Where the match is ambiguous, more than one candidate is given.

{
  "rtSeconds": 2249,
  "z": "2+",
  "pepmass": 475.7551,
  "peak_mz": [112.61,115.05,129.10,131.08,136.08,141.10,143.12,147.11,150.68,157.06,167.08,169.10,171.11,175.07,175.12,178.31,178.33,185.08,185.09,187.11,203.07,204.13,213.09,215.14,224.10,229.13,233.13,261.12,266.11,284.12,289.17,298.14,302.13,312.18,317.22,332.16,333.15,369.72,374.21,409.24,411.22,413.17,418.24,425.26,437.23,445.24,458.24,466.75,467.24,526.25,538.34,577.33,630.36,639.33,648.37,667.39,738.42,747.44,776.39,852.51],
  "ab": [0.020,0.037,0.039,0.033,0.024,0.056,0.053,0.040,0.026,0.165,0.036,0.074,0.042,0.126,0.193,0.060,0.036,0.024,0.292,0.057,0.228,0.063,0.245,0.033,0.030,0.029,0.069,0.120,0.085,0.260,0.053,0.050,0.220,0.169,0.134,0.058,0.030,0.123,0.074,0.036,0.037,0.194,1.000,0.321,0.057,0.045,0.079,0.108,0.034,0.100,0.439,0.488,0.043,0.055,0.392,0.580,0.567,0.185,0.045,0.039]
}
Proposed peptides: {"DPAELLHR": 0.99}
Monoisotopic mass: 949.4981 Da; Error: -2.6 ppm; Share of listed intensity explained: 61%
Interpreted peaks: internal-PA-CO at 141.10; internal-PA at 169.10; y1+ at 175.12; a2+ at 185.09; b2+ at 213.09; b3-H2O+ at 266.11; b3+ at 284.12; internal-PAE at 298.14; y2+ at 312.18; y6++ at 369.72; y7-H2O++ at 409.24; internal-PAEL at 411.22; b4+ at 413.17; y7++ at 418.24; y3+ at 425.26; parent-H2O++ at 466.75; parent-NH3++ at 467.24; b5+ at 526.25; y4+ at 538.34; b6+ at 639.33; y5+ at 667.39; y6+ at 738.42; b7+ at 776.39

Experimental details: The study covers Yarrowia lipolytica and Rhodotorula toruloides. The sample: strain: IFO0880; material: cells; method: label-free data-dependent acquisition, Orbitrap Fusion Lumos. Enzyme: trypsin. Precursor fragmentation: HCD.